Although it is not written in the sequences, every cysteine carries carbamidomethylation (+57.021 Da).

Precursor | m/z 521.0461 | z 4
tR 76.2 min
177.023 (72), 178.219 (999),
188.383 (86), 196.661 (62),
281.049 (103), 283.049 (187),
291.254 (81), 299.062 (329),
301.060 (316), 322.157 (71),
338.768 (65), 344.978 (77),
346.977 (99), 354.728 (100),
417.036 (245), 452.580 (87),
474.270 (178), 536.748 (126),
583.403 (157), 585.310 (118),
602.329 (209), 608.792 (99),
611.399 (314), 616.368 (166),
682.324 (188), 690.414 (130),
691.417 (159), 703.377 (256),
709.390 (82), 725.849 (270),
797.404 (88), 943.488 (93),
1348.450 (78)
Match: RLK(+114.04)VPPAINQFTQALDR
P(correct): 0.90
Chemical formula: C92H153N29O26
Precursor error: +0.5 ppm
Intensity explained: 29%
Backbone bonds with an ion: 6 of 16
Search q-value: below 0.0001
From protein: Large ribosomal subunit protein eL8 (RPL7A, P62424)
Observed mass: 2080.155 Da
Residues whose order the peaks leave open: R1-V4, P6-Q10, A14-R17
Ion assignments: 354.728 = b5++, 474.270 = y4, 583.403 = a4, 585.310 = y5-NH3, 602.329 = y5, 611.399 = b4, 616.368 = b10++, 691.417 = b5-NH3, 703.377 = y6

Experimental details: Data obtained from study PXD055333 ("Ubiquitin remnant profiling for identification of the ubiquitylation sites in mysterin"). Taxonomy: Homo sapiens. The sample: strain: HEK293T; material: cells; extract: K-ε-GG ubiquitin remnant peptide enrichment. enzyme=trypsin. Fragment spectra were generated by HCD and measured on Orbitrap Fusion Lumos.